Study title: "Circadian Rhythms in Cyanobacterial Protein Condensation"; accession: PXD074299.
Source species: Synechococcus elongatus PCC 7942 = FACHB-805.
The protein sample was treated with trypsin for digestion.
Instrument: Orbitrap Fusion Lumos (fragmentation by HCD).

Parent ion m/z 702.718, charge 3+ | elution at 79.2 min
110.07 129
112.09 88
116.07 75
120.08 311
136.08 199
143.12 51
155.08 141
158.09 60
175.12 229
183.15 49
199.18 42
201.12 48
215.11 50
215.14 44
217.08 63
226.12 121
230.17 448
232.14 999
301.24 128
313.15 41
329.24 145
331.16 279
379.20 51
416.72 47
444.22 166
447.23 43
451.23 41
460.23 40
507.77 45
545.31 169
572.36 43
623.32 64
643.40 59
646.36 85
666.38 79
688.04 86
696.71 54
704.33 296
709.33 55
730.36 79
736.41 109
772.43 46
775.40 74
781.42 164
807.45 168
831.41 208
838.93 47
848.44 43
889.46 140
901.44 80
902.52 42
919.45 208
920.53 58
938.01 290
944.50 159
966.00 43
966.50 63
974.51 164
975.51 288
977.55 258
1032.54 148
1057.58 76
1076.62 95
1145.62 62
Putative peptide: (+229.16)-VTDTEGSLLLTFRPDGR - near certain
Mods: a TMT 6/10/11-plex tag on the N-terminus; Chemical formula: C89[13C]4H153N24[15N]O30; Calculated monoisotopic mass: 2105.1320 Da; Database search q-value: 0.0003; Neutral mass: 2105.132 Da
Assignments:
110.07 129 ?
112.09 88 immonium R-NH3
116.07 75 ?
120.08 311 immonium F
136.08 199 ?
143.12 51 ?
155.08 141 ?
158.09 60 y(1)-NH3
175.12 229 y(1)
183.15 49 ?
199.18 42 ?
201.12 48 int SL
215.11 50 y(2)-NH3
215.14 44 int LT
217.08 63 int TD
226.12 121 ?
230.17 448 whole tag
232.14 999 y(2)
301.24 128 a(1)
313.15 41 ?
329.24 145 b(1)
331.16 279 ?
379.20 51 ?
416.72 47 ?
444.22 166 y(4)
447.23 43 ?
451.23 41 ?
460.23 40 ?
507.77 45 ?
545.31 169 b(3)
572.36 43 ?
623.32 64 ?
643.40 59 ?
646.36 85 b(4)
666.38 79 y(12)++
688.04 86 ?
696.71 54 parent-H2O+++
704.33 296 ?
709.33 55 ?
730.36 79 y(6)-NH3
736.41 109 ?
772.43 46 ?
775.40 74 b(5)
781.42 164 y(14)++
807.45 168 ?
831.41 208 y(7)-NH3
838.93 47 y(15)++
848.44 43 y(7)
889.46 140 y(16)++
901.44 80 ?
902.52 42 ?
919.45 208 b(7)
920.53 58 ?
938.01 290 b(15)++
944.50 159 y(8)-NH3
966.00 43 ?
966.50 63 ?
974.51 164 ?
975.51 288 ?
977.55 258 ?
1032.54 148 b(8)
1057.58 76 y(9)-NH3
1076.62 95 ?
1145.62 62 b(9)
Another precursor seems to contribute: (+229.16)-ALGTASEDFYIC(+57.02)SLSSR (3+), giving b(4) 572.36, b(5) 643.40, y(6) 709.33, b(8) 974.51